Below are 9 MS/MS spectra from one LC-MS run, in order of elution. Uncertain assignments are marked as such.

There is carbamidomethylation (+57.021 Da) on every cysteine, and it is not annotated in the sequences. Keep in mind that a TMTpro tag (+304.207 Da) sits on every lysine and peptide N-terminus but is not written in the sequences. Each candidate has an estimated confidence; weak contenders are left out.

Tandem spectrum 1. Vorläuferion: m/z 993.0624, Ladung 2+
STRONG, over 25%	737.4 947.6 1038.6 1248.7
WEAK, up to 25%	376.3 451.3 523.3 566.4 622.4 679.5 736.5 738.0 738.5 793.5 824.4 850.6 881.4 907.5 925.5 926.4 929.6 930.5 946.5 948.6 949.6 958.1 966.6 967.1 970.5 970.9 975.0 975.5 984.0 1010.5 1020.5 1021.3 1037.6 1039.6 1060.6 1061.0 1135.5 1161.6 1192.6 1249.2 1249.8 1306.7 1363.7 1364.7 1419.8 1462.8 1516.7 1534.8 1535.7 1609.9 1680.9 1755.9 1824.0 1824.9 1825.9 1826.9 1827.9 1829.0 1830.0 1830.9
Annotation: 376.3: b1; 451.3: y1; 523.3: b2; 566.4: y2; 622.4: b3; 679.5: y3; 737.4: b4; 793.5: y4; 824.4: b5; 850.6: y5; 907.5: b6-H2O; 925.5: b6; 926.4: b6 iso1; 929.6: y6-H2O; 930.5: y6-NH3; 947.6: y6; 948.6: y6 iso1; 1010.5: a7; 1020.5: b7-H2O; 1021.3: b7-H2O iso1; 1038.6: b7; 1039.6: b7 iso1; 1060.6: y7; 1161.6: y8; 1192.6: b9; 1248.7: y9; 1306.7: b10; 1363.7: y10; 1364.7: y10 iso1; 1419.8: b11; 1462.8: y11; 1516.7: b12-H2O; 1534.8: b12; 1535.7: b12 iso1; 1609.9: y12
Likeliest peptide: AFVDSTLPGNLDK
How sure: near certain
Next best: n/a
PTMs: only the fixed ones
Molecular formula: C77[13C]14H147N17[15N]4O27
Protein match: triacylglycerol lipase (KY5_1594c, A0A291Q4U8)
Organism: Streptomyces formicae

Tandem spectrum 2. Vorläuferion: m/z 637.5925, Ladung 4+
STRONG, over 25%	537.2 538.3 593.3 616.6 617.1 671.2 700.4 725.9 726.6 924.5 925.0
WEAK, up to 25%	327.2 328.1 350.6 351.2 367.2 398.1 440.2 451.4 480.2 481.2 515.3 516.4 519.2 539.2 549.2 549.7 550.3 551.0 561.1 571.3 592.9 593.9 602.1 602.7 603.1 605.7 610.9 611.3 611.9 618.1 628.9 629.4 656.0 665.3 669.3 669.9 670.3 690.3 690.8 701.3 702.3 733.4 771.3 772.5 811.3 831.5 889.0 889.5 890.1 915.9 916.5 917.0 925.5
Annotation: 350.6: y6++; 480.2: y4; 481.2: y4 iso1; 537.2: y5; 538.3: y5 iso1; 549.2: y10++; 669.3: b10++; 700.4: y6; 701.3: y6 iso1; 725.9: b11++; 733.4: b4; 771.3: y7; 889.5: b14++; 925.0: b15++
Likeliest peptide: TLLTPGDHVVIPNDAYGGTFR
How sure: very likely
Next best: n/a
PTMs: only the fixed ones
Molecular formula: C109[13C]7H180N28[15N]2O34
Protein match: Cystathionine gamma-synthase (KY5_5095, A0A291QF77)
Organism: Streptomyces formicae

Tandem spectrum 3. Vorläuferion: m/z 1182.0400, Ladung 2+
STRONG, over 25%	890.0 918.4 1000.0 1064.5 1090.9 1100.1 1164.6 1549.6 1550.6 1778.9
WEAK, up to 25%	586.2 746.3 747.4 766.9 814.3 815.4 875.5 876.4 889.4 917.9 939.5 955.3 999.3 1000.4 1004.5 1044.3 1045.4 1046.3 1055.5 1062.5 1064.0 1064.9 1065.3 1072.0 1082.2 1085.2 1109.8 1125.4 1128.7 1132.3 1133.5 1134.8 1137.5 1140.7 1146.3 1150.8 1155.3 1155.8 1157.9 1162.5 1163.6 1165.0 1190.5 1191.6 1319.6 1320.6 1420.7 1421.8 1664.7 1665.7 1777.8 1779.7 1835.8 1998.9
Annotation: 586.2: y5; 746.3: b4; 814.3: y7; 875.5: b5; 1004.5: b6; 1044.3: y9; 1045.4: y9 iso1; 1162.5: a8; 1190.5: b8; 1319.6: b9; 1420.7: b10; 1421.8: b10 iso1; 1549.6: b11; 1664.7: b12; 1777.8: b13
Likeliest peptide: QALEEEGEETEDLGYEAF
How sure: very likely
Next best: n/a
PTMs: only the fixed ones
Molecular formula: C96[13C]7H152N20[15N]2O41
Protein match: Regulatory protein RecX (recX, A0A291QGS7)
Organism: Streptomyces formicae

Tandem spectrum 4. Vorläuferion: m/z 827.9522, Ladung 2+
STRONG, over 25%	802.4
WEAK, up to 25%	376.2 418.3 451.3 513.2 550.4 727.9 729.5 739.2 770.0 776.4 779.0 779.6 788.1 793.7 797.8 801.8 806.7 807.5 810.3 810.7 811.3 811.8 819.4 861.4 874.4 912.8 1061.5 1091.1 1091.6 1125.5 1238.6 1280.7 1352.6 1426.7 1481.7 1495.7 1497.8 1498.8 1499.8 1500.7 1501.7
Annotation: 418.3: b1
Likeliest peptide: LLETVAEYAGER
How sure: toss-up
Next best: n/a

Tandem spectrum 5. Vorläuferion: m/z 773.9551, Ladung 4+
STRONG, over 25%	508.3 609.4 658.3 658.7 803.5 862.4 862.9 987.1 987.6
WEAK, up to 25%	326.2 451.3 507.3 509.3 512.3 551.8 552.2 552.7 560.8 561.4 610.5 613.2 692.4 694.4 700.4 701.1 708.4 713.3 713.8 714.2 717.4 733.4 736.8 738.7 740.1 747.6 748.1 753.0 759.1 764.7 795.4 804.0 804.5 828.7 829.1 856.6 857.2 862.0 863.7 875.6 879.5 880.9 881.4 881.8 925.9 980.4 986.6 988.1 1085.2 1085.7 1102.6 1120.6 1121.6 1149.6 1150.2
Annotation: 451.3: y1; 508.3: y2; 509.3: y2 iso1; 512.3: y6++; 560.8: y7++; 609.4: y3 or b6++; 694.4: b8++; 795.4: y4; 803.5: b10++; 987.1: b14++; 1085.2: b16++; 1102.6: y7-H2O; 1120.6: y7; 1121.6: y7 iso1; 1149.6: b17++
Likeliest peptide: NGKPVLGLFAPGNVPVEWTGK
How sure: near certain
Next best: n/a
PTMs: only the fixed ones
Molecular formula: C126[13C]21H233N29[15N]6O36
Protein match: Alkaline phosphatase (KY5_4199c, A0A291QCJ4)
Organism: Streptomyces formicae

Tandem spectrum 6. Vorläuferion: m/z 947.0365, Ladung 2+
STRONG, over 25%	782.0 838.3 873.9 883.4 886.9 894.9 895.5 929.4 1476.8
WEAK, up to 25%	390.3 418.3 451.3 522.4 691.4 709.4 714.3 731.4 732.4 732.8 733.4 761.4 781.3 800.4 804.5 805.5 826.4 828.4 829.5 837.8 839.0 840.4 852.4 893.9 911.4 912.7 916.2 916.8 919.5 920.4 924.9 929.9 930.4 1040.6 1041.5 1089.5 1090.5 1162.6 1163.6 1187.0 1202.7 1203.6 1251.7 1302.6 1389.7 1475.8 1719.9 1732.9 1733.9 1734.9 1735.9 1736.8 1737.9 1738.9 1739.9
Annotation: 390.3: a1; 418.3: b1; 691.4: b4; 714.3: y6-NH3; 731.4: y6; 804.5: b5; 805.5: b5 iso1; 828.4: y7-H2O; 829.5: y7-NH3; 920.4: a7; 1089.5: y10; 1162.6: b9; 1202.7: y11; 1475.8: y14
Likeliest peptide: ISSVLGSVDQSLIDR
How sure: very likely
Next best: n/a
PTMs: only the fixed ones
Molecular formula: C75[13C]7H142N20[15N]2O28
Protein match: Putative lipoprotein (KY5_3557, A0A291QAS8)
Organism: Streptomyces formicae

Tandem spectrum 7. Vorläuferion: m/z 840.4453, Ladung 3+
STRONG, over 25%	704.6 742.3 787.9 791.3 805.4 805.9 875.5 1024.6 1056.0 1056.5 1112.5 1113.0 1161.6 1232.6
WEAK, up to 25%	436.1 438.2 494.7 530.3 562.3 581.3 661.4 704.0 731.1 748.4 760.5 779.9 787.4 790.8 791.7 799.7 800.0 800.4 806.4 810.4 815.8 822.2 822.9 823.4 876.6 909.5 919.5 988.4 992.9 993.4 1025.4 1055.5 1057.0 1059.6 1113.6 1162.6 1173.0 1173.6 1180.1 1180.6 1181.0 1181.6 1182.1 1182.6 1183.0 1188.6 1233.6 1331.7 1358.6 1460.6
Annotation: 436.1: y3; 562.3: b3; 661.4: b4; 731.1: y12++; 748.4: b12++; 760.5: b5; 805.9: b13++; 810.4: y6; 822.9: y14++; 875.5: b6; 876.6: b6 iso1; 909.5: y7; 919.5: b15++; 988.4: b7; 993.4: b16++; 1024.6: y8; 1025.4: y8 iso1; 1059.6: b8; 1161.6: y9; 1162.6: y9 iso1; 1173.0: b19++; 1188.6: b9; 1232.6: y10; 1233.6: y10 iso1; 1331.7: y11; 1358.6: b11; 1460.6: y12
Likeliest peptide: AADVVDLAEVAHDVQFVNFR
How sure: near certain
Next best: n/a
PTMs: only the fixed ones
Molecular formula: C107[13C]7H176N28[15N]2O34
Protein match: Uncharacterized protein (KY5_6407c, A0A291QJ05)
Organism: Streptomyces formicae

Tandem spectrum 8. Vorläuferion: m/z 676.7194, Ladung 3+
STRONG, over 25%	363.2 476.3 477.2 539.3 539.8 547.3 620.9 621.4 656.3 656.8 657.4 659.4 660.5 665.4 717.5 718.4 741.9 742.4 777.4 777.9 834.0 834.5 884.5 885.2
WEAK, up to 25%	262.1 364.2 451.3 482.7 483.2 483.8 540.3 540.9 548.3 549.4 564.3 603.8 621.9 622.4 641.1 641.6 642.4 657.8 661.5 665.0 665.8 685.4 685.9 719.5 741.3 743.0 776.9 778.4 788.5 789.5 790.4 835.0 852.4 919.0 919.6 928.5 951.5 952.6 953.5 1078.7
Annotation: 262.1: y2; 363.2: y3; 364.2: y3 iso1; 476.3: y4; 539.8: b8++; 547.3: y5; 620.9: b9++; 656.8: b10++; 660.5: y6; 717.5: y7; 741.9: b12++; 777.4: b13++; 788.5: y8; 884.5: b15++; 951.5: y9
Likeliest peptide: GTPFSGLLYAGLAITSR
How sure: very likely
Next best: n/a
PTMs: only the fixed ones
Molecular formula: C87[13C]7H151N21[15N]2O26
Protein match: Phosphoribosylamine--glycine ligase (purD, A0A291QBS9)
Organism: Streptomyces formicae

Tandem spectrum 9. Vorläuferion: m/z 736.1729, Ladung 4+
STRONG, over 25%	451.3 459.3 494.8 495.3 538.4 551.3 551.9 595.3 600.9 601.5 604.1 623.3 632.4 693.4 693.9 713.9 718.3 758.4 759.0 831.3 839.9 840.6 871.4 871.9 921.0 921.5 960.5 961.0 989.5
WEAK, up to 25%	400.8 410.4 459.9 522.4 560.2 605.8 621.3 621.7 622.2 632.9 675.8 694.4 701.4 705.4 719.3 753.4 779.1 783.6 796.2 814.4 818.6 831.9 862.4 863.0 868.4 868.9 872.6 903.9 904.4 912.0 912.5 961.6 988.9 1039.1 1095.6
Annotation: 451.3: y1; 538.4: y2; 595.3: y3; 713.9: y12++; 753.4: y5; 758.4: b12++; 814.4: y14++; 818.6: b5; 839.9: b13++; 868.4: b14++; 871.9: y15++; 903.9: b15++; 921.5: y16++; 961.0: b16++; 989.5: b17++
Likeliest peptide: IVETAVALVDAEYGALGVIGTGSK
How sure: near certain
Next best: n/a
PTMs: only the fixed ones
Molecular formula: C120[13C]14H223N27[15N]4O41

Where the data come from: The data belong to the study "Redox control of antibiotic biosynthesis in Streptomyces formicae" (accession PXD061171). The sample was obtained from Streptomyces formicae. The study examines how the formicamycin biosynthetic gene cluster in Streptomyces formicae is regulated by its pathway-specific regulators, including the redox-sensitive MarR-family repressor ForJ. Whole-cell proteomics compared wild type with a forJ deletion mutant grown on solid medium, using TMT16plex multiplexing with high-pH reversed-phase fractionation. Sample details: material: whole-cell biomass; medium: SFM agar; time: 5 days growth. Protease used: trypsin. The spectra come from Orbitrap Eclipse, and fragmentation was by CID. Fragment m/z values are accurate only to about 0.5.